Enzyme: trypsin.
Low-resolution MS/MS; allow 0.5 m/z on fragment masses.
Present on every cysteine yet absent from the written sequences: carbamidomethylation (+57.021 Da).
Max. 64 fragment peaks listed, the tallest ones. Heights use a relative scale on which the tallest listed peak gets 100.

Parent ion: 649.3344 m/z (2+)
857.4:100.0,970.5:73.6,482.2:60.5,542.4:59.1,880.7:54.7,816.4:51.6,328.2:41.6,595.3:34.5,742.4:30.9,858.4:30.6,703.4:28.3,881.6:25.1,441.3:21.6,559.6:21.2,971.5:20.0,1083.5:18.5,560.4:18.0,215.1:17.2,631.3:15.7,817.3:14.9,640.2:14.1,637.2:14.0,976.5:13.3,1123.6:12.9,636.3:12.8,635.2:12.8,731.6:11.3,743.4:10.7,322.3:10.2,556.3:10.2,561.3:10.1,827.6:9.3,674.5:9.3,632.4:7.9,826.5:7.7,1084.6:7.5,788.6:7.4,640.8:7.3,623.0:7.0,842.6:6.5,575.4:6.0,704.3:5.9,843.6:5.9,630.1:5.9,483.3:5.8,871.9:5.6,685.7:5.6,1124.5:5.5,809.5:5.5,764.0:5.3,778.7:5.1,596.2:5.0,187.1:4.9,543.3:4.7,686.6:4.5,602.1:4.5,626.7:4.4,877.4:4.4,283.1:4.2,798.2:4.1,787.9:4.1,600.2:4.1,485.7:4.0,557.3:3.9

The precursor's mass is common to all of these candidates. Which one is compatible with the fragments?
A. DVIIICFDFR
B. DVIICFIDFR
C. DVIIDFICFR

It's C: DVIIDFICFR. How many b and y ions match? 11 for A, 11 for B and 17 for C.

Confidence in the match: 99%
Ion assignments:
857.4: y6
970.5: y7
482.2: y3
542.4: y8^2
816.4: b7
328.2: b3
595.3: y4
742.4: y5
858.4: y6+i
703.4: b6
441.3: b4
971.5: y7+i
1083.5: y8
215.1: b2
817.3: b7+i
640.2: precursor-H2O^2
976.5: b8
1123.6: b9
743.4: y5+i
322.3: y2
556.3: b5
1084.6: y8+i
704.3: b6+i
483.3: y3+i
1124.5: b9+i
596.2: y4+i
187.1: a2
485.7: y7^2
557.3: b5+i